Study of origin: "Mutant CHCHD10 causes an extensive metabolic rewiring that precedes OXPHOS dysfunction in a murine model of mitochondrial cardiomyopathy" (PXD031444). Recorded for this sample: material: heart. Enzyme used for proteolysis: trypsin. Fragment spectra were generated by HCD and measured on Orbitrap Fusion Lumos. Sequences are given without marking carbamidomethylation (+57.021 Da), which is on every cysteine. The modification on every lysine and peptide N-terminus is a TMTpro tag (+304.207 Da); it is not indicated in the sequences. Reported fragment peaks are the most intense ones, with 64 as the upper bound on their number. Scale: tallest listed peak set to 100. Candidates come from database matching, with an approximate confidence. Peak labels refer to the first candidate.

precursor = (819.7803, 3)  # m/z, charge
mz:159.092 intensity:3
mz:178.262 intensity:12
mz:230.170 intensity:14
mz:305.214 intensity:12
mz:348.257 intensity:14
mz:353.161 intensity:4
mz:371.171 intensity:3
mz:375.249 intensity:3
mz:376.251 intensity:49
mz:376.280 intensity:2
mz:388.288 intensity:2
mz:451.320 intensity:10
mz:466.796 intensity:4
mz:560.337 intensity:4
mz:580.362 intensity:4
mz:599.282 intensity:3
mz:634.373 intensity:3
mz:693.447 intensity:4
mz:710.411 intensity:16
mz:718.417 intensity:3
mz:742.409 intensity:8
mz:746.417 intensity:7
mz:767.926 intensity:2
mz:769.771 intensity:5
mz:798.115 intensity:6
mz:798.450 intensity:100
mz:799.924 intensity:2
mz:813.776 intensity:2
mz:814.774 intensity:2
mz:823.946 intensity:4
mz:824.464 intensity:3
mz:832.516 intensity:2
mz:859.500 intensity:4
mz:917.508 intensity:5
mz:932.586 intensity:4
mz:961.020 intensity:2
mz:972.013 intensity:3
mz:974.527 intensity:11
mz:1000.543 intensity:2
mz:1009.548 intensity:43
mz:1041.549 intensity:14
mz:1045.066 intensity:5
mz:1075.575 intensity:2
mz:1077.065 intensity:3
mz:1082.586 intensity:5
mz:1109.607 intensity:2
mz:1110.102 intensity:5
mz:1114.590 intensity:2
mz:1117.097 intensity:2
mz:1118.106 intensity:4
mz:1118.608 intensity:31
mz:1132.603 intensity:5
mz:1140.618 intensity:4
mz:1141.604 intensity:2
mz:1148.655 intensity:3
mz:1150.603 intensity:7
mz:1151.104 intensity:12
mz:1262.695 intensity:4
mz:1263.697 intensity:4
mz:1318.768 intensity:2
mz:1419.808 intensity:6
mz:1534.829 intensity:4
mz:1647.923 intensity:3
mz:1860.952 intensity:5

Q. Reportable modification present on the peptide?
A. Yes, list oxidation on M12.

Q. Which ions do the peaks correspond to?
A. y1 +K at 451.32 | y2 +E at 580.36 | y3 +L at 693.45 | y10^2 at 742.41 | y11^2 +D at 799.92 | y15^2 at 1041.55 | b1 +A at 376.25 | b3 +PS at 560.34 | b4 +W at 746.42 | b5 +I at 859.50 | b6 +D at 974.53 | b7 +T at 1075.58 | b8 +G at 1132.60 | y4-17 at 832.52 | y5-64 at 932.59 | y7-64 at 1148.66 | y9-64 at 1318.77 | y10-64 at 1419.81 | y10-64^2 at 710.41 | y11-64^2 at 767.93 | y12-64 at 1647.92 | y15-64^2 at 1009.55 | b8-18 at 1114.59 | b14-17 at 1860.95 | a1 at 348.26 | a4 at 718.42 | precursor-64^3 at 798.45 | precursor-18^3 at 813.78 | int. PSW-18 at 353.16 | int. PSW at 371.17 | int. PSWID at 599.28 | imm(W) at 159.09 | cleaved tag at 305.21

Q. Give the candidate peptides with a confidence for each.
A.
#1 APSWIDTGLSEM[+15.9949]RLEK: 99%

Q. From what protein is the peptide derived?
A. Alpha-crystallin B chain (Cryab, P23927), residues 57 to 72.

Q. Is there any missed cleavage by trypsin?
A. The enzyme failed to cut after R13, giving a count of 1.

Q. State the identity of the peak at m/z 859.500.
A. The signal at m/z 859.500 is annotated b5: the first 5 residues (APSWI), charge 1+.